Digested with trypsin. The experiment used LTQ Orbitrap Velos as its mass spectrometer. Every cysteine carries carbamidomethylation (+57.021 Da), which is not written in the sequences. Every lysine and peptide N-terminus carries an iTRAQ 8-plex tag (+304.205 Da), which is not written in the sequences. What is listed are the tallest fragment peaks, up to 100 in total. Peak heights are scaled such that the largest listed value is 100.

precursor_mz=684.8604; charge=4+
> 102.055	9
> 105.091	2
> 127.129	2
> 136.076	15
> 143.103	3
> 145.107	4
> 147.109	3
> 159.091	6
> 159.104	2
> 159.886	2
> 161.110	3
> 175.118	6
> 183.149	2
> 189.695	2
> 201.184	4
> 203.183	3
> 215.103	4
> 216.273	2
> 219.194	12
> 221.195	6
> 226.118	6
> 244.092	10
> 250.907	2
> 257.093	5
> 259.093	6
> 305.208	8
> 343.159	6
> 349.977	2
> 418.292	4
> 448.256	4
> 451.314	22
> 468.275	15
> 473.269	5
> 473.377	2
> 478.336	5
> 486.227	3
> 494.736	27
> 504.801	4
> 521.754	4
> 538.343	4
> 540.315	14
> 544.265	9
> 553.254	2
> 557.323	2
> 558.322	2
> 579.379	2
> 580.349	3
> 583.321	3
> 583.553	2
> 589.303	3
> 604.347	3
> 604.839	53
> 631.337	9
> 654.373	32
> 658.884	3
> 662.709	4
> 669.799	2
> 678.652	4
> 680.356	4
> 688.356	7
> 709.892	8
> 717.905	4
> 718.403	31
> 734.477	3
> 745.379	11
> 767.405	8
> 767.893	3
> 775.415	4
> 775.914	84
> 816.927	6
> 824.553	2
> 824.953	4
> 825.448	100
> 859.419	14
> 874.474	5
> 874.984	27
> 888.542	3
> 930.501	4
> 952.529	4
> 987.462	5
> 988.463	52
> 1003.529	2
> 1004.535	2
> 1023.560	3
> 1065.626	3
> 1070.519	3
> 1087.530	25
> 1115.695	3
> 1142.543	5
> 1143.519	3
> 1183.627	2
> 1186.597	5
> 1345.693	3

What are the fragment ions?
y11^2 = 825.448, y10^2 = 775.914, y7^2 = 604.839, b6 = 988.463, y8^2 = 654.373, y9^2 = 718.403, y12^2 = 874.984, b7 = 1087.530, b1 = 468.275, immonium Y = 136.076, y6^2 = 540.315, b5 = 859.419, b4 = 745.379, int. NE = 244.092, immonium E = 102.055, b2 = 631.337, y9-NH3^2 = 709.892, y10-NH3^2 = 767.405, b3 = 688.356, y1 = 175.118, int. NEV = 343.159, y11-NH3^2 = 816.927, b8 = 1186.597, y5^2 = 504.801, y4^2 = 448.256, int. VD = 215.103, precursor-H2O^4 = 680.356, y13-H2O^2 = 930.501, b7-NH3 = 1070.519

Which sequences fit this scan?
1) YYGGNEVVDQVEALCQKR: 99%

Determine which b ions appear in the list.
b1, b2, b3, b4, b5, b6, b7 and b8.

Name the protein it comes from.
Serine hydroxymethyltransferase (PTTT1_LOCUS44092, A0A8J9TKJ8), residues 64 to 81.

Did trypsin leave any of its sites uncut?
Yes; the enzyme missed 1, after K17.